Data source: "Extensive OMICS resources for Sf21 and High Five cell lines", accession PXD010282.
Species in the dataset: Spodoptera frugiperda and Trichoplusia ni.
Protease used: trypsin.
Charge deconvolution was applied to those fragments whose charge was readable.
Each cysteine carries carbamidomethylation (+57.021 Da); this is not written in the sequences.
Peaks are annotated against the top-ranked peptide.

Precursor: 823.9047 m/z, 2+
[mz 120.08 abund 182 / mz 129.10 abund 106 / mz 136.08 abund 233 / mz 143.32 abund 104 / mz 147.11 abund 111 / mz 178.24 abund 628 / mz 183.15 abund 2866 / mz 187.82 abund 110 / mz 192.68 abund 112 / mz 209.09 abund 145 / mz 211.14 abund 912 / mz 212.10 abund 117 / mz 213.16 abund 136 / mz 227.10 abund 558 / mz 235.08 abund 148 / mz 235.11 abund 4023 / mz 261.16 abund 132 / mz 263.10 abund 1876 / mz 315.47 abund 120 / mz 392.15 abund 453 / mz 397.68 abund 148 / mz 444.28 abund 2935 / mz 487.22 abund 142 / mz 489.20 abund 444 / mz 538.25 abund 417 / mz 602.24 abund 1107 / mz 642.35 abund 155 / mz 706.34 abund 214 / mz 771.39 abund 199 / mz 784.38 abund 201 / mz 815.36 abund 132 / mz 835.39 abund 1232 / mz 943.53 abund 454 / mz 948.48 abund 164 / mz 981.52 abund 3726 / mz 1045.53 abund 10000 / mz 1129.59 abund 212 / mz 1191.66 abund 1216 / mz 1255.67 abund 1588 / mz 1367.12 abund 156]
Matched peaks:
mz,ion
120.08,imm(F)
129.10,y(1)-H2O
147.11,y(1)
183.15,int. PI-CO
209.09,int. EP-H2O
211.14,int. PI
227.10,int. EP
235.11,a(2)
263.10,b(2)
392.15,b(3)
444.28,y(4)
487.22,int. PIEM[+15.9949]
489.20,b(4)
706.34,y(6)
771.39,y(7)-CH4SO
835.39,y(7)
948.48,y(8)
981.52,y(9)-CH4SO
1045.53,y(9)
1191.66,y(11)-CH4SO
1255.67,y(11)
Putative IDs:
  DFEPIPIEM[+15.9949]DPSLK (99%)
Molecular formula: C74H115N15O25S | Calculated monoisotopic mass: 1645.7909 Da | Mass error: +2.4 ppm | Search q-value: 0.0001